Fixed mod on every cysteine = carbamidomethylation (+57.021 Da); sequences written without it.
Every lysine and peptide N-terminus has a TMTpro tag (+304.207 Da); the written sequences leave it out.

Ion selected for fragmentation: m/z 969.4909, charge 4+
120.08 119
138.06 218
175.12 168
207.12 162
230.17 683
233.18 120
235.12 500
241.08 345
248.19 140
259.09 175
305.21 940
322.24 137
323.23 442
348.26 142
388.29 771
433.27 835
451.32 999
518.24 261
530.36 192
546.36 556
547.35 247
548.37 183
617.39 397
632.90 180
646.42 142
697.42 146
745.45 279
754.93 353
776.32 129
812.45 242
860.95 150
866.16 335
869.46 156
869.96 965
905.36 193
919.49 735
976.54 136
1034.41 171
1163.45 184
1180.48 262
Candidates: {"QIAQSKEDDDVIVNKPHVS[Phospho]DEEEEE": "highly likely"}
PTMs: phosphorylation on S19
Calculated mass: 3873.8979 Da
Intensity explained: 48%
Cleavages seen: 11 of 24
From protein: Protein SON (Son, Q9QX47)
Protein positions: 2129-2153
Observed mass: 3873.934 Da
Cleavage: one end was not made by the enzyme
Order not fixed by the main ion series: S5-K6, I12-K15, P16-E25
Annotated peaks: {"433.27": "b1", "546.36": "b2", "617.39": "b3", "745.45": "b4", "632.90": "b6++", "697.42": "b7++", "754.93": "b8++", "812.45": "b9++", "869.96": "b10++", "919.49": "b11++", "866.16": "b15+++", "259.09": "y2-H2O", "860.95": "b10-H2O++", "646.42": "internal VNK", "305.21": "cleaved tag"}

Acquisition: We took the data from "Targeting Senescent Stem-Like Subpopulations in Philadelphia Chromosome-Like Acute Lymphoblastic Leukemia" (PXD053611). Species sampled: Mus musculus. The sample: run type: fraction series; material: leukemia cells from xenograft; health: CRLF2-rearranged Ph-like B-cell acute lymphoblastic leukemia; treatment: ruxolitinib in vivo; extract: TiO2 phosphopeptide enrichment; mixed channels: ruxolitinib 0, 3, 7, 28, 56 days in two xenograft models; fraction: 17. Proteins were subjected to digestion with trypsin. Fragment spectra were generated by HCD and measured on Q Exactive HF.